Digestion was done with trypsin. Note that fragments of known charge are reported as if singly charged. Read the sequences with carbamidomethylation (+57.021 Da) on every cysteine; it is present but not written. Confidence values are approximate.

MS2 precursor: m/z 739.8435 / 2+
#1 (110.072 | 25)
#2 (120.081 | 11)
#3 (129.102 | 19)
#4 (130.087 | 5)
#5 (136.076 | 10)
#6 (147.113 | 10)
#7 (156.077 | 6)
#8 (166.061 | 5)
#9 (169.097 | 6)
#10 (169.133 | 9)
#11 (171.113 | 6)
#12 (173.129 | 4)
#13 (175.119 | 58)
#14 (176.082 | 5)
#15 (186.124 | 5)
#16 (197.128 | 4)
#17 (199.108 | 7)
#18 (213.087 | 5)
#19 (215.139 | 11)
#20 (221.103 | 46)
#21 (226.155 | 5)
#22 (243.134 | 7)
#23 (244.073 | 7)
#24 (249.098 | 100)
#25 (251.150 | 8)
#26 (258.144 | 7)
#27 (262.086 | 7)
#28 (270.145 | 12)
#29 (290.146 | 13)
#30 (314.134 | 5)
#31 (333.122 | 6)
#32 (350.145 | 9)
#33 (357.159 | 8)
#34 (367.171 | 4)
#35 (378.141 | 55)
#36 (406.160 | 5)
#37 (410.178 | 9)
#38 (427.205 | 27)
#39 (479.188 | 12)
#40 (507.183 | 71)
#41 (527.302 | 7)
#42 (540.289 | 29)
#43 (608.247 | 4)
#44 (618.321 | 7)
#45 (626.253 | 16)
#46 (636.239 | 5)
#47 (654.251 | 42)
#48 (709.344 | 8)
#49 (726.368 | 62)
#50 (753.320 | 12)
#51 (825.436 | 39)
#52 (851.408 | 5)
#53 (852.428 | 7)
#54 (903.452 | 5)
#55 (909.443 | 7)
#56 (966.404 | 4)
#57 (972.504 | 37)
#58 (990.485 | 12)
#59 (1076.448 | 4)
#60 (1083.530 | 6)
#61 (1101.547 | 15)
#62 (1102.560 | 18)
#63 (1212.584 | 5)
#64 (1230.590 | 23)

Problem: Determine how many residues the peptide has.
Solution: 11 amino acid residues.

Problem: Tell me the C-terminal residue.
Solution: Arginine, R.

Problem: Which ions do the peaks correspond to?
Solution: 175.119 y1 +R, 290.146 y2 +D, 427.205 y3 +H, 540.289 y4 +L, 726.368 y5 +W, 825.436 y6 +V, 972.504 y7 +F, 1101.547 y8 +E, 1230.590 y9 +E, 249.098 b2 +[Gln->pyro-Glu]-QH, 378.141 b3 +E, 507.183 b4 +E, 654.251 b5 +F, 753.320 b6 +V, 410.178 y3-NH3, 709.344 y5-NH3, 1083.530 y8-H2O, 1212.584 y9-H2O, 636.239 b5-H2O, 221.103 a2, 350.145 a3, 479.188 a4, 626.253 a5, 251.150 internal LH, 406.160 internal EEF, 110.072 imm H, 120.081 imm F, 1102.560 y8 isotope

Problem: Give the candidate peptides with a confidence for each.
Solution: {"[Gln->pyro-Glu]-QHEEFVWLHDR": 0.99}

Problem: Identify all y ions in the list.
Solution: y1, y2, y3, y4, y5, y6, y7, y8 and y9.